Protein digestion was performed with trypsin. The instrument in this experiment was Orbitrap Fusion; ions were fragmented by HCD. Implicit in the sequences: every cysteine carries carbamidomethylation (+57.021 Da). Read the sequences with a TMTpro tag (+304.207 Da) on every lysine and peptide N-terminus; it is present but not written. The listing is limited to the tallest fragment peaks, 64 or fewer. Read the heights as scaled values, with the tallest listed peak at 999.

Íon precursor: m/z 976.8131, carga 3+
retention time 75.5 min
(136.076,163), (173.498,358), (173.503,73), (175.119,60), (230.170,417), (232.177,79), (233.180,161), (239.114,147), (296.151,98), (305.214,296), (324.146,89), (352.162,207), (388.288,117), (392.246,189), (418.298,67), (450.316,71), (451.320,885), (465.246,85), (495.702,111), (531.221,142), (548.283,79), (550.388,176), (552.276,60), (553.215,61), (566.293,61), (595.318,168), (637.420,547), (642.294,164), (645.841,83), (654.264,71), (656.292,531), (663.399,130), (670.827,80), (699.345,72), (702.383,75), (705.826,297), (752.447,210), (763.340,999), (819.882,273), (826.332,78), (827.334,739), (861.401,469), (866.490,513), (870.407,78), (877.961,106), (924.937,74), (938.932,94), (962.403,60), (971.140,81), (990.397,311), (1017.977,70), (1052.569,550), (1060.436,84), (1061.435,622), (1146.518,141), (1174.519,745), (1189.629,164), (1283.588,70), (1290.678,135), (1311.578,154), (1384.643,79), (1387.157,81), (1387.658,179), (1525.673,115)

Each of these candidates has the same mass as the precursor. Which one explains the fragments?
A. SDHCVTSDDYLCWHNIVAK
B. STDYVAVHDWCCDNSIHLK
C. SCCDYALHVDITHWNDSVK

Answer: C

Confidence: secure, 99%
Peak labels: 763.340 b10++, 451.320 y1+, 1174.519 b7+, 827.334 b4+, 1061.435 b6+, 1052.569 y6+, 637.420 y3+, 656.292 b8++, 866.490 y5+, 861.401 b12-H2O++, 990.397 b5+, 705.826 b9++, 305.214 whole tag, 819.882 b11++, 752.447 y4+, 352.162 internal HVD, 392.246 b1+, 550.388 y2+, 595.318 y7++, 1189.629 y7+, 136.076 Y immonium, 1311.578 b8+, 239.114 internal TH, 1146.518 b16++, 1290.678 y8+, 1525.673 b10+, 877.961 y12++, 296.151 internal HW-CO, 938.932 b13++, 324.146 internal HW, 465.246 internal LHVD, 645.841 y8++, 971.140 precursor-NH3+++, 870.407 b12++, 702.383 y9++, 1283.588 a8+, 553.215 internal HWND, 962.403 a5+, 552.276 b2+